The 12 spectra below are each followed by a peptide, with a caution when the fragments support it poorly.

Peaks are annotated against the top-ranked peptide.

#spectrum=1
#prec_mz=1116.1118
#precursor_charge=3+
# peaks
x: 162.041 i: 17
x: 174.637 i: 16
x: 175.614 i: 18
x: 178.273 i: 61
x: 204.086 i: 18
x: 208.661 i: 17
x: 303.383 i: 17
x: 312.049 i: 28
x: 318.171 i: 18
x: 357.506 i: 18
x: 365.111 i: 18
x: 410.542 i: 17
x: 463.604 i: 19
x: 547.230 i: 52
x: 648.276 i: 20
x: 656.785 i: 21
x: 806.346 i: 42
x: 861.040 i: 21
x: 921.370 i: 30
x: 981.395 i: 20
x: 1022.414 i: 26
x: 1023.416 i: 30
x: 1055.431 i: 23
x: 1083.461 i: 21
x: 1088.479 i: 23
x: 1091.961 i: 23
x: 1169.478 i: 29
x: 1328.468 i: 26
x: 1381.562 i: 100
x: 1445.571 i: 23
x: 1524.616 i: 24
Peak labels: none
Candidates, best first: none found

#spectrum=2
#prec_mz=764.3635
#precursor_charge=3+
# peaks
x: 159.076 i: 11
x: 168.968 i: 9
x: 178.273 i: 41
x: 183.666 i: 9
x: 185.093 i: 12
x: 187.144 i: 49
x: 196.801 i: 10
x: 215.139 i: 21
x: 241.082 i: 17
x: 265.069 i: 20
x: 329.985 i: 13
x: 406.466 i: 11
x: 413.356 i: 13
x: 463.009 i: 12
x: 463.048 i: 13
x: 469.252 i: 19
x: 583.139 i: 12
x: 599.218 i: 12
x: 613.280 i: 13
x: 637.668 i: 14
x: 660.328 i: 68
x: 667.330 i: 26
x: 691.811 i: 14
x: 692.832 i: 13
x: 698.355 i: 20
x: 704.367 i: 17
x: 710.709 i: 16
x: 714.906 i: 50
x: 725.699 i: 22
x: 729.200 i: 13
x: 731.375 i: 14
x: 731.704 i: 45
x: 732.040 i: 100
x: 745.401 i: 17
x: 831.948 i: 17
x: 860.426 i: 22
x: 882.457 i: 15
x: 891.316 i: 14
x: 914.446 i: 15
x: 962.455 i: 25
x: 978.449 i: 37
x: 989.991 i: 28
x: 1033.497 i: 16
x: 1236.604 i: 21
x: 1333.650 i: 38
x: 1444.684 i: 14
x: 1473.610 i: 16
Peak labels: none
Candidates, best first: no peptide assigned

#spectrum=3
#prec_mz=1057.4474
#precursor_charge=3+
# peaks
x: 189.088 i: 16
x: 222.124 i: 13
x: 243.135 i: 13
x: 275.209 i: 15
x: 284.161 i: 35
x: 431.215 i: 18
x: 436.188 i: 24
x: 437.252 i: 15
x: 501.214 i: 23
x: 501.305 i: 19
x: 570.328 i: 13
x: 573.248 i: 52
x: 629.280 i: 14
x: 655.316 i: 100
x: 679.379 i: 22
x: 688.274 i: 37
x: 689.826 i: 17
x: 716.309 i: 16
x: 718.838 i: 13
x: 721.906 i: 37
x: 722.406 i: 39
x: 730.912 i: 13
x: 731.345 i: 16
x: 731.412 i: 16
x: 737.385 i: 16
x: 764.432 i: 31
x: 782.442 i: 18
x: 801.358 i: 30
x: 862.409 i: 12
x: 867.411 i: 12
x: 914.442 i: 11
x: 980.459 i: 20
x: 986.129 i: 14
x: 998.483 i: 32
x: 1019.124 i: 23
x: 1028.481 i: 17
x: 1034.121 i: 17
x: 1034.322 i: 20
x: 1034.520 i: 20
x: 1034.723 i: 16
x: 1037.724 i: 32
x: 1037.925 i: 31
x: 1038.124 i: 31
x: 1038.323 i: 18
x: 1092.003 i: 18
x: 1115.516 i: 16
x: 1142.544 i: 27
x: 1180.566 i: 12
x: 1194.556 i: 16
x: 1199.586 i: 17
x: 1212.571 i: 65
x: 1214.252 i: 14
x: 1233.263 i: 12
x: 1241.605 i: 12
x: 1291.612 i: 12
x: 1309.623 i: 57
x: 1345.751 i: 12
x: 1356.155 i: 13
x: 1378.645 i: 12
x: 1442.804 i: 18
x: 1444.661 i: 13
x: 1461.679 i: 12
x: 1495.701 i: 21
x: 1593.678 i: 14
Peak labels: 655.316 [y11++], 1212.571 [y10+], 1309.623 [y11+], 573.248 [y4+], 688.274 [y5+], 284.161 [b3-H2O+], 998.483 [b10-H3PO4+], 801.358 [y6+], 436.188 [y3+], 1495.701 [b15-H3PO4+], 431.215 [b4+], 689.826 [y12-H3PO4++], 1028.481 [y8+], 1115.516 [y9+], 189.088 [b2+], 1194.556 [y10-H2O+], 629.280 [b6-H2O+], 1593.678 [b15+], 243.135 [internal-LE], 1378.645 [y12-H3PO4+], 1291.612 [y11-H2O+], 914.442 [y7+]
Candidates, best first:
#1 STLESEKPGS[+79.9663]PEAAETS[+79.9663]PPSNIIDHC[+57.0215]EK	60%
#2 STLES[+79.9663]EKPGSPEAAETS[+79.9663]PPSNIIDHC[+57.0215]EK	35%
Positional isomers that this scan does not fully resolve.

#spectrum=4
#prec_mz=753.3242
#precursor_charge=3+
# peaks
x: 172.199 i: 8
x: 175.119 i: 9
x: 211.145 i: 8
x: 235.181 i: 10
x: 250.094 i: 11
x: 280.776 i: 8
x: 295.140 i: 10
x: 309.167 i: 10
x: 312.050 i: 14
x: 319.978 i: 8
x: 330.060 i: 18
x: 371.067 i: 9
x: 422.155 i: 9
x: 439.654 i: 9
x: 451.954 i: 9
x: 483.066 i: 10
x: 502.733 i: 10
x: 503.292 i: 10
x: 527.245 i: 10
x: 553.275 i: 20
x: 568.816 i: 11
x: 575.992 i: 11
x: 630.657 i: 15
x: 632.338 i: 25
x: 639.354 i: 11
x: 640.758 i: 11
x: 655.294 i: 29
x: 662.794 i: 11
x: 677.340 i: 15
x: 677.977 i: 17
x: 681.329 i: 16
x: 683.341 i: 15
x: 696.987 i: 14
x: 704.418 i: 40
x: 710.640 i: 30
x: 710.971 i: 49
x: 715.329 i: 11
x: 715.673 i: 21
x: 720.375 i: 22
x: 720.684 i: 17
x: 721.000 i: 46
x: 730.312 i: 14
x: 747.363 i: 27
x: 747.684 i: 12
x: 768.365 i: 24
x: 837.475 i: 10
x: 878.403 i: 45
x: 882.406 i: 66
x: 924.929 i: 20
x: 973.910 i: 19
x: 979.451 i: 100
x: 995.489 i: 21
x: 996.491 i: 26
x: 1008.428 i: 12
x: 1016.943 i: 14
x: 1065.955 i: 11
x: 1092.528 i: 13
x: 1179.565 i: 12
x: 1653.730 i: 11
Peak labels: 979.451 [y8+], 710.971 [y18+++ 13C], 878.403 [y7+], 710.640 [y18+++], 747.363 [y6+], 632.338 [y5+], 924.929 [y16-NH3++], 1016.943 [y17++], 1092.528 [y9+], 1179.565 [y10+], 1008.428 [y17-NH3++], 295.140 [b4-H3PO4+], 503.292 [y4+], 175.119 [y1+]
Candidates, best first:
#1 AGPS[+79.9663]SSKHSC[+57.0215]SLTMDEQLSR	30%
#2 AGPSSS[+79.9663]KHSC[+57.0215]SLTMDEQLSR	25%
#3 AGPSSSKHS[+79.9663]C[+57.0215]SLTMDEQLSR	25%
#4 AGPSS[+79.9663]SKHSC[+57.0215]SLTMDEQLSR	20%
Positional isomers that this scan does not fully resolve.

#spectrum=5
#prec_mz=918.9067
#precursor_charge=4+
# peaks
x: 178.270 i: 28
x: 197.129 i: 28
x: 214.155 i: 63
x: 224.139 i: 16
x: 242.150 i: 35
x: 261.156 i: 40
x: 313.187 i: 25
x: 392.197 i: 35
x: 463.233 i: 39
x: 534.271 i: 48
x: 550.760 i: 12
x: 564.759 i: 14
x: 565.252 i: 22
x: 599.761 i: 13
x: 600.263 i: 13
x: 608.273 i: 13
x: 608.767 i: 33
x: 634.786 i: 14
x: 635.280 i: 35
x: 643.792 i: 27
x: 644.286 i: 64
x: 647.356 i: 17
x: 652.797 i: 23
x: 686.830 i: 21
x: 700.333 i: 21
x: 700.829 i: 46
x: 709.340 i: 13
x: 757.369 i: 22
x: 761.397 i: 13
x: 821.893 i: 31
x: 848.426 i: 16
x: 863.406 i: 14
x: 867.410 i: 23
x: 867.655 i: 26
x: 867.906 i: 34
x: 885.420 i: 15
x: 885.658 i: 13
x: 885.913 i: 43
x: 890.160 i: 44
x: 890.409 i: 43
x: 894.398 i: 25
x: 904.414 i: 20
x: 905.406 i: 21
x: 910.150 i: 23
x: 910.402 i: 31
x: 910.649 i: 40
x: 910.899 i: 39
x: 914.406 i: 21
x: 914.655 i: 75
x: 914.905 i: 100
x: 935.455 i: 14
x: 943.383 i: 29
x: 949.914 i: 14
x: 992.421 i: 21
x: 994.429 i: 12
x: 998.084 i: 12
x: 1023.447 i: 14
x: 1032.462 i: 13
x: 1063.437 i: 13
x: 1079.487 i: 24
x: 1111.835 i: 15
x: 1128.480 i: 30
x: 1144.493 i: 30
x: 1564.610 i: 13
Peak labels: none
Candidates, best first: no reliable match

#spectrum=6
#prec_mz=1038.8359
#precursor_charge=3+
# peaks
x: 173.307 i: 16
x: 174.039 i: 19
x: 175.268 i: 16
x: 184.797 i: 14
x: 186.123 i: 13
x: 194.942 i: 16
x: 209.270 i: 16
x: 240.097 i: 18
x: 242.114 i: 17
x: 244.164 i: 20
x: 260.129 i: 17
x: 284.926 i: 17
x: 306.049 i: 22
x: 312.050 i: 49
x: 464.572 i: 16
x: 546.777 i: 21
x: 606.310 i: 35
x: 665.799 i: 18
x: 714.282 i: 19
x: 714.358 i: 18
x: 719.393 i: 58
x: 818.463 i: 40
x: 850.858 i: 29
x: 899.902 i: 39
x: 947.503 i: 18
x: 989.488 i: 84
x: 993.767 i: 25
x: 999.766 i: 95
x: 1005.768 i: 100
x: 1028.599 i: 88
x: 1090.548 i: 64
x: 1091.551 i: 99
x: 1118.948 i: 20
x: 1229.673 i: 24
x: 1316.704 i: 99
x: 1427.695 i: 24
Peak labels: none
Candidates, best first: unidentified

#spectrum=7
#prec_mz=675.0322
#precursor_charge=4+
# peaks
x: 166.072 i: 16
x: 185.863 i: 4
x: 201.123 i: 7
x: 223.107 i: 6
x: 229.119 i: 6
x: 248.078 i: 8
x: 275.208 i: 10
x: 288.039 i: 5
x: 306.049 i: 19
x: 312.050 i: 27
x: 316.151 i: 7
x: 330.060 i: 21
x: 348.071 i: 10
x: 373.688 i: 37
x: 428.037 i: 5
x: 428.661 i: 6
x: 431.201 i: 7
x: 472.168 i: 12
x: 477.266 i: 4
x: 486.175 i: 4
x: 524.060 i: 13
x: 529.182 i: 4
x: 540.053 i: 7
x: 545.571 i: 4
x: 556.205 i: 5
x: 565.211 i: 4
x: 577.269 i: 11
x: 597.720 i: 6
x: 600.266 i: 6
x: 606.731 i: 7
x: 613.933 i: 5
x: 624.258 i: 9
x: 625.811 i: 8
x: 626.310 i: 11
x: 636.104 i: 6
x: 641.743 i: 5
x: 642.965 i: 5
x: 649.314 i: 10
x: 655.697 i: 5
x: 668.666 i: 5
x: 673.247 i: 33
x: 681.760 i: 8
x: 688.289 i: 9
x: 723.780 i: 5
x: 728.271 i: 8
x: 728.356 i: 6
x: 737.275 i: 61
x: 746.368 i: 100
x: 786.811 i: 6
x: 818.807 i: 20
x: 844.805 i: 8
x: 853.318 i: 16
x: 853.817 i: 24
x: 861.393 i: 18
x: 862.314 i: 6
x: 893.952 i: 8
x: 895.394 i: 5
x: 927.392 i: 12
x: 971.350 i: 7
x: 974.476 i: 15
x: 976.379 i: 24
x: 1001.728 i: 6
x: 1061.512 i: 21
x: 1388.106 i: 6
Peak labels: 746.368 [y7+], 737.275 [b12++], 373.688 [y7++], 673.247 [b11++], 976.379 [b16++], 853.817 [b14-NH3++], 1061.512 [y10+], 818.807 [b13++], 861.393 [y8+], 853.318 [b14-H2O++], 974.476 [y9+], 472.168 [internal-PGDSD], 927.392 [b16-H3PO4++], 275.208 [y2+], 649.314 [y6+], 688.289 [b12-H3PO4++], 624.258 [b11-H3PO4++], 728.271 [b12-H2O++], 606.731 [b10-H2O++], 316.151 [internal-SLD], 431.201 [y8++], 201.123 [internal-SL], 600.266 [internal-PGDSDK], 428.661 [b6++], 728.356 [y7-H2O+], 229.119 [internal-LD], 556.205 [b9-H2O++], 565.211 [b9++], 477.266 [y4+], 486.175 [b7++]
Candidates, best first:
#1 RRNS[+79.9663]M[+15.9949]DDASTDQYSLDPGDSDKK	95%
Bonds covered: 12 of 22
Order taken from the database: R1-D6, A8-S9, T10-D11, G18-D19, S20-D21

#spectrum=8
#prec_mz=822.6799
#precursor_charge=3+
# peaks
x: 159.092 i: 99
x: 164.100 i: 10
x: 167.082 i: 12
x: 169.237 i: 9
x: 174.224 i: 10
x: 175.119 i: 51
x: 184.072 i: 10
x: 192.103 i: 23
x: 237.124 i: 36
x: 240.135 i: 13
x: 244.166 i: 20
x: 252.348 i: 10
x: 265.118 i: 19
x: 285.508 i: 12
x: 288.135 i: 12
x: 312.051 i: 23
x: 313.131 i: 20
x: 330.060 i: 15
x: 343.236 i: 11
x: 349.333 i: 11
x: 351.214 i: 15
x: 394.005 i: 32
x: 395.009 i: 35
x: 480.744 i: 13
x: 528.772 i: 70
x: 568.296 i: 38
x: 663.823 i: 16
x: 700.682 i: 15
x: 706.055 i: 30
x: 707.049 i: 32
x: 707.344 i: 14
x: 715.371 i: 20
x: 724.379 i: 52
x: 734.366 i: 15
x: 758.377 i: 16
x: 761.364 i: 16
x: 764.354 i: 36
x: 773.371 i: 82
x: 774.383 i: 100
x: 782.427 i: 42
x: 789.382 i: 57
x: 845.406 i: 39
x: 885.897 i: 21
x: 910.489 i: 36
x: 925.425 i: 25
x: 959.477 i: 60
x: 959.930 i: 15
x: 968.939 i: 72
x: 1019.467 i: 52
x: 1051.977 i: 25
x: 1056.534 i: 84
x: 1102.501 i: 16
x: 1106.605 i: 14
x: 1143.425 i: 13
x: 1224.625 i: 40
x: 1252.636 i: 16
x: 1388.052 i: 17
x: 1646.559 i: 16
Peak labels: 159.092 [imm W], 968.939 [y17-H3PO4++], 1019.467 [y18-H3PO4++], 175.119 [y1+], 782.427 [y6+], 845.406 [y15-H3PO4++], 568.296 [y4+], 910.489 [y7+], 925.425 [y16-H3PO4++], 313.131 [b3-H2O+], 1252.636 [y10+], 758.377 [y13-H3PO4++]
Candidates, best first:
#1 GSWTSC[+57.0215]SSGS[+79.9663]HDNIQTIQHQR	85%
#2 GSWTSC[+57.0215]SS[+79.9663]GSHDNIQTIQHQR	5%
Positional isomers that this scan does not fully resolve.
Bonds covered: 5 of 20
Order taken from the database: G1-H11, D12-I14, T16-I17, Q18-Q20

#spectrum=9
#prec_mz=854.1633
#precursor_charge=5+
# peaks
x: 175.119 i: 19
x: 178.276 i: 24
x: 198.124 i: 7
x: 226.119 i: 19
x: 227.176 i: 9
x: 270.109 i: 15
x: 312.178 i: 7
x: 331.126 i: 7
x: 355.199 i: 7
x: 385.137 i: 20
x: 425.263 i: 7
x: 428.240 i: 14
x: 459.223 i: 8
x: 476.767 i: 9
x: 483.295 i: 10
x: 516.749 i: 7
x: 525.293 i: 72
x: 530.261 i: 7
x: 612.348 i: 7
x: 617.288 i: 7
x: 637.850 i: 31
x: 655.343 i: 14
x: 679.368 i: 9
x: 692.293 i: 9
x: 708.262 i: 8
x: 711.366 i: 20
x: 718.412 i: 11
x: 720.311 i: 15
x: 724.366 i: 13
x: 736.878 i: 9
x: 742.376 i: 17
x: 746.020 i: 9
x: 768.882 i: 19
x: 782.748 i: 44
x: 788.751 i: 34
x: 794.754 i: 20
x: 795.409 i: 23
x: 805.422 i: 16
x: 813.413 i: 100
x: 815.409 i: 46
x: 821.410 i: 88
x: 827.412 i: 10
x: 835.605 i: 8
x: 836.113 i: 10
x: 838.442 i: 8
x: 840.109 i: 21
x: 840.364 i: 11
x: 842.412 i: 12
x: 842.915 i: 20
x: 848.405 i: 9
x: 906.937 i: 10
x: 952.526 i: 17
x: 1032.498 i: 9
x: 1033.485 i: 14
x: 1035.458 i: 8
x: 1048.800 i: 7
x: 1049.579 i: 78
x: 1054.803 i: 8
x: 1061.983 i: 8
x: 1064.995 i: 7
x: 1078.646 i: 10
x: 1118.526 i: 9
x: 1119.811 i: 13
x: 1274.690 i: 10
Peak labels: none
Candidates, best first: no peptide assigned

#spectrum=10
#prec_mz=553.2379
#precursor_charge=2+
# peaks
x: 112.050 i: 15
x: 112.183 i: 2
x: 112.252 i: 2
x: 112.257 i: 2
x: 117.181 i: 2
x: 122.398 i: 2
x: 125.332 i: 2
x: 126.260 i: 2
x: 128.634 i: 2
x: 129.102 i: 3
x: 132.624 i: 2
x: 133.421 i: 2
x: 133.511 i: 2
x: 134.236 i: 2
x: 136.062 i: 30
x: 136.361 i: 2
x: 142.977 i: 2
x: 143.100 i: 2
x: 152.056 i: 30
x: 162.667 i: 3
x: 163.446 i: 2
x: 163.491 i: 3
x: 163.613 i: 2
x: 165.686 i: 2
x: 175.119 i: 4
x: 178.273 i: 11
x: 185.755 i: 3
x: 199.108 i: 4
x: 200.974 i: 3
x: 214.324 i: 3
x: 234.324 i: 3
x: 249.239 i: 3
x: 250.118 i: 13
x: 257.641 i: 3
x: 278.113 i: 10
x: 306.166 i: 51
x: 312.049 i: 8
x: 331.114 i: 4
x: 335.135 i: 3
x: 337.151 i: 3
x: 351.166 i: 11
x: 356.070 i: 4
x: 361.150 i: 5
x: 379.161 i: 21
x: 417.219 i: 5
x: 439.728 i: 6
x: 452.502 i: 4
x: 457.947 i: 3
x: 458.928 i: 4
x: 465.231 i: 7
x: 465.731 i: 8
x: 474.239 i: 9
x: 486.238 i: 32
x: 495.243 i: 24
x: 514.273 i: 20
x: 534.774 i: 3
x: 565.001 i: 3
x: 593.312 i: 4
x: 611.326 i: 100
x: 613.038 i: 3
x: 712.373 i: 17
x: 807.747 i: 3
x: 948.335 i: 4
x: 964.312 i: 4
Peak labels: 611.326 [y6+], 306.166 [y6++], 514.273 [y5+], 712.373 [y7+], 439.728 [y9-H3PO4++], 417.219 [y4+], 175.119 [y1+], 257.641 [y5++]
Candidates, best first:
#1 [+42.0106]-SS[+79.9663]PTPPGGQR	95%
Bonds covered: 5 of 9
Order taken from the database: S1-P3, G7-Q9

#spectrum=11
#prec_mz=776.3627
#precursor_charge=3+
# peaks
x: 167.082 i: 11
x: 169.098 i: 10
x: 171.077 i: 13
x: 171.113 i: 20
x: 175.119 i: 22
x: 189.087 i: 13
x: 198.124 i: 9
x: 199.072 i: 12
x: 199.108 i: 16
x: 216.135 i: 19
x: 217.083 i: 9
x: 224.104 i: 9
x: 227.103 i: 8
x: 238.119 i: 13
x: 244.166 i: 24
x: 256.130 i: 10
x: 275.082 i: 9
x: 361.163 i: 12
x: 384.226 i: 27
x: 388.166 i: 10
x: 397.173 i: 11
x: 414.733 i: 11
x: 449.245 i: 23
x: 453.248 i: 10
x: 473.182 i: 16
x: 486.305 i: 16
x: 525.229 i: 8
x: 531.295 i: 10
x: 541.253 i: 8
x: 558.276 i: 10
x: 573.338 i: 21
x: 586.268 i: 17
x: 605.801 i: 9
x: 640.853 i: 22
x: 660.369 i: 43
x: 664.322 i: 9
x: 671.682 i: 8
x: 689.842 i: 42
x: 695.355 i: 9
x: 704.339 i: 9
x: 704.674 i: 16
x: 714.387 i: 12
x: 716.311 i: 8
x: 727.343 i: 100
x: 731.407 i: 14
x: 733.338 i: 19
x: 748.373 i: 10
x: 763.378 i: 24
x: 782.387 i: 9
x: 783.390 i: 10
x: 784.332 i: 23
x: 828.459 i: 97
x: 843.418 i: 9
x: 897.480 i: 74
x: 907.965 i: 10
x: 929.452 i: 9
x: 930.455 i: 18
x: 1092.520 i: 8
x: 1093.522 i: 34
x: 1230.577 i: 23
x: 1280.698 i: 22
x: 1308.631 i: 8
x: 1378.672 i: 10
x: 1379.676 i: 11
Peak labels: 828.459 [y8+], 897.480 [y9-H3PO4+], 660.369 [y6+], 689.842 [y13++], 384.226 [internal-PASK], 763.378 [y14++], 449.245 [y9-H3PO4++], 784.332 [b7-H2O+], 1280.698 [y13-H3PO4+], 175.119 [y1+], 640.853 [y13-H3PO4++], 573.338 [y5+], 171.113 [internal-PT-CO], 216.135 [internal-SK], 733.338 [internal-PTC[+57.0215]NLF], 586.268 [internal-PTC[+57.0215]NL], 486.305 [y4+], 704.674 [y19+++ 13C], 199.108 [internal-PT], 473.182 [internal-PTC[+57.0215]N], 731.407 [y7+], 238.119 [internal-PAS-H2O], 189.087 [a2+], 199.072 [b2-H2O+], 714.387 [y7-NH3+], 397.173 [b4-H2O+], 414.733 [y8++], 1379.676 [y13+ 13C], 169.098 [internal-PA], 256.130 [internal-PAS], 388.166 [internal-C[+57.0215]NL], 907.965 [y17-H3PO4++], 1378.672 [y13+], 217.083 [b2+], 198.124 [internal-SK-H2O], 704.339 [y19+++], 275.082 [internal-C[+57.0215]N], 605.801 [y11++]
Candidates, best first:
#1 ESPTC[+57.0215]NLFPASKS[+79.9663]PASSPLTR	98%
Bonds covered: 10 of 20
Order taken from the database: E1-S2, P3-L7, P9-A10, S11-S13, P18-T20

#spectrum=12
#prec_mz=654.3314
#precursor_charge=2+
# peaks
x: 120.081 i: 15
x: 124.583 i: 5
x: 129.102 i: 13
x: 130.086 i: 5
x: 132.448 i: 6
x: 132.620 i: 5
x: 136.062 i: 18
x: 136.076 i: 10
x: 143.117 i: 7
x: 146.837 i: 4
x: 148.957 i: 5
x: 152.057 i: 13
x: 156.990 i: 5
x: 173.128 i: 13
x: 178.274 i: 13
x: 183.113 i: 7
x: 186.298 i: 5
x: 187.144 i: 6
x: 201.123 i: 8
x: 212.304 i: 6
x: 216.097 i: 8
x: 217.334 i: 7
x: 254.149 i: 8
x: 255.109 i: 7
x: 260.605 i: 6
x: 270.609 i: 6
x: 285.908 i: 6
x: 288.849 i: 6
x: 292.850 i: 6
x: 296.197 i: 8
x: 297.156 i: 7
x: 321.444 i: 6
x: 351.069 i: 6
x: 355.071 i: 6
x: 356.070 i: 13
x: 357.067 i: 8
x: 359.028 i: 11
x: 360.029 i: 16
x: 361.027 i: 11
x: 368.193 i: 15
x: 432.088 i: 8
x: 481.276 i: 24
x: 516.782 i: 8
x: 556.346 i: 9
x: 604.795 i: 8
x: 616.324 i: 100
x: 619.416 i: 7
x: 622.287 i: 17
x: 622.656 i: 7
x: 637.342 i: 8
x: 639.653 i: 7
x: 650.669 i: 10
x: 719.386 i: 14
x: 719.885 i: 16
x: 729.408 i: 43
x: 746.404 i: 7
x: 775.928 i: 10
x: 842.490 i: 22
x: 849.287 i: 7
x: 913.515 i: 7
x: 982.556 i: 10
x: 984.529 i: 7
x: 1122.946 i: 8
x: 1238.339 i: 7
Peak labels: 616.324 [y5+], 729.408 [y6+], 481.276 [b5-H3PO4+], 842.490 [y7+], 368.193 [b4-H3PO4+], 982.556 [y9-H3PO4+], 297.156 [b3-H3PO4+], 913.515 [y8+]
Candidates, best first:
#1 INS[+79.9663]ALLPAC[+57.0215]LR	99%
Bonds covered: 4 of 10
Order taken from the database: I1-S3, P7-R11

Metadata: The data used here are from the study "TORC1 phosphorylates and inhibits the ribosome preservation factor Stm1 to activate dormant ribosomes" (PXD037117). The study covers Saccharomyces cerevisiae and Homo sapiens. The instrument used was Orbitrap Fusion Lumos.